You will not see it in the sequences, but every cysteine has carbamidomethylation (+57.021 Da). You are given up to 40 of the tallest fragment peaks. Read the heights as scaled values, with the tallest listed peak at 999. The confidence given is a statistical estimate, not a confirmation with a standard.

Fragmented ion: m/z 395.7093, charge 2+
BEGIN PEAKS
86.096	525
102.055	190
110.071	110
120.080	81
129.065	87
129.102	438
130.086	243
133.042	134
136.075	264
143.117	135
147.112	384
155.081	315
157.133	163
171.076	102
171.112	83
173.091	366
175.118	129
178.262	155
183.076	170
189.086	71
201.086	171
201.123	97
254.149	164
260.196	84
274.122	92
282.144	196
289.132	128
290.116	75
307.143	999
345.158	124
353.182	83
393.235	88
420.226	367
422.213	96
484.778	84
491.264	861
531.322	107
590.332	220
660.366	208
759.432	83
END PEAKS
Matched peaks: 307.143 (y(2)+), 491.264 (y(4)+), 86.096 (Imm-L/I), 129.102 (y(1)-H2O+), 147.112 (y(1)+), 420.226 (y(3)+), 173.091 (a(2)+), 130.086 (y(1)-NH3+), 590.332 (y(5)+), 282.144 (b(3)-H2O+), 102.055 (a(1)+), 201.086 (b(2)+), 183.076 (b(2)-H2O+), 143.117 (int(AV-CO)), 133.042 (Imm-C(cam)), 289.132 (y(2)-H2O+), 345.158 (int(AIC)), 274.122 (int(IC)), 353.182 (b(4)-H2O+), 171.112 (int(AV)), 290.116 (y(2)-NH3+)
Candidates, best first:
1. EAVAICK (prob. 0.99)
Modifications: only the fixed ones; Chemical formula: C33H59N9O11S; Monoisotopic mass: 789.4055 Da; Precursor error: -1.8 ppm; Share of listed intensity explained: 71%; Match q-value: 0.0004; Precursor neutral mass: 789.404 Da

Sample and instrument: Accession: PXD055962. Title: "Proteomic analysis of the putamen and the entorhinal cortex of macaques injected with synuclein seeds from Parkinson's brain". Recorded for this sample: organism: Papio (baboon). Digestion: trypsin. Acquisition: HCD on Orbitrap Fusion Lumos.